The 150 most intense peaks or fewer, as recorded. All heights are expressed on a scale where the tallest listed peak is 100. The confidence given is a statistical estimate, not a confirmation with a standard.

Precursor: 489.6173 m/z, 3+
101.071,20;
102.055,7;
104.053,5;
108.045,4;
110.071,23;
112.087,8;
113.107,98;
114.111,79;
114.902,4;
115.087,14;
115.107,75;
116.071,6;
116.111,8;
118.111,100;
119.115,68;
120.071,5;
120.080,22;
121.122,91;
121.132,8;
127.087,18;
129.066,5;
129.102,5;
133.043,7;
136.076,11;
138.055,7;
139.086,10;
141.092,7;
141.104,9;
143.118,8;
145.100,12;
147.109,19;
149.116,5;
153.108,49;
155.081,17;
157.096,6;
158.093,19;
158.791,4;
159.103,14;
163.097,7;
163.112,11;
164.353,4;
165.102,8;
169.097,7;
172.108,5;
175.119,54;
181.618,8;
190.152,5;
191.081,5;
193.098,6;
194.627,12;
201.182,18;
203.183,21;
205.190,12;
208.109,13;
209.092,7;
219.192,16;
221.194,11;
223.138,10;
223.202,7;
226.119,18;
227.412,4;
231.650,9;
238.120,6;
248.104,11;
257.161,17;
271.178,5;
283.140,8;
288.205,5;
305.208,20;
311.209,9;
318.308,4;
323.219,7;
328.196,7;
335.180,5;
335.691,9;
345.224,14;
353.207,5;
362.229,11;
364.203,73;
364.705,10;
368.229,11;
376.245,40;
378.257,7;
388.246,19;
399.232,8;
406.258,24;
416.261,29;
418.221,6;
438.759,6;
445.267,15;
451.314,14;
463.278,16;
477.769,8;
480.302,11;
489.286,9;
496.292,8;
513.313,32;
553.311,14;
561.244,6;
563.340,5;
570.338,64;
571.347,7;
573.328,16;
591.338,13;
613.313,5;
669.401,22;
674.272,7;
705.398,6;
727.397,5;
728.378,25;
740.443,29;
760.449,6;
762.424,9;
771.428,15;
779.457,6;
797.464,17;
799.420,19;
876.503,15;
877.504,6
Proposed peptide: unassigned

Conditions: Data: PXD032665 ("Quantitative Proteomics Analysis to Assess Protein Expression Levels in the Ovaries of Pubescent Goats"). The sample under study is from Capra hircus. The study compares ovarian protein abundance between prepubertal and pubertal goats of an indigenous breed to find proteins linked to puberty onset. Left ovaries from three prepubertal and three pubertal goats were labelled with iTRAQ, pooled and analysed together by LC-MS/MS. Sample details: strain: Anhui white goat; material: ovary; itraq mix: prepubertal and pubertal ovaries. enzyme=trypsin. The experiment used Q Exactive HF as its mass spectrometer.